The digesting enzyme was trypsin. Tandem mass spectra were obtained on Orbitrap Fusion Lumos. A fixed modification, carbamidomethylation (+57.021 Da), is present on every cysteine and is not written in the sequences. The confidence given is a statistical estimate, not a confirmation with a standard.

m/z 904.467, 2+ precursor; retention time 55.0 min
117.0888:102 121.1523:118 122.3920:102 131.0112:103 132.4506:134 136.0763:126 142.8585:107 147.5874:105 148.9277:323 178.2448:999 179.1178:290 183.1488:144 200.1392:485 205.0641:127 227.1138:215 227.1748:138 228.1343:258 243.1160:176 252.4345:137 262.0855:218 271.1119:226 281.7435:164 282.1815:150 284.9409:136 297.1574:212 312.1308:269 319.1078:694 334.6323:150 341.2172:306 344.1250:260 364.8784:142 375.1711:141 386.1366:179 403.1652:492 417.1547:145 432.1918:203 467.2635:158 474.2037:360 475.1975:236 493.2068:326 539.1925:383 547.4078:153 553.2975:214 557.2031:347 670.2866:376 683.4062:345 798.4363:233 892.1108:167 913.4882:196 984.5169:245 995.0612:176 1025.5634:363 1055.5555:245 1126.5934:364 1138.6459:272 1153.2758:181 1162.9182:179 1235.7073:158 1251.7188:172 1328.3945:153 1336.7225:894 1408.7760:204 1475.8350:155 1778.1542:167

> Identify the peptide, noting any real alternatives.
{"NLLDKVDNLIIGGGM(ox)GY": "99%"}

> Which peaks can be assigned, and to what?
{"136.0763": "immonium Y", "200.1392": "a2", "228.1343": "b2", "262.0855": "GGM(ox) internal", "319.1078": "GGGM(ox) internal", "341.2172": "b3", "386.1366": "y3", "493.2068": "y6-CH4SO", "557.2031": "y6", "670.2866": "y7", "683.4062": "b6", "798.4363": "b7", "1025.5634": "b9", "1138.6459": "b10"}

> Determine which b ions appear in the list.
b2, b3, b6, b7, b9 and b10.

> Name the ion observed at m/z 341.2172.
m/z 341.2172 is assigned as b3, that is, the first 3 residues (NLL), charge 1+.

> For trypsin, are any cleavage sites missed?
1 altogether: after K5.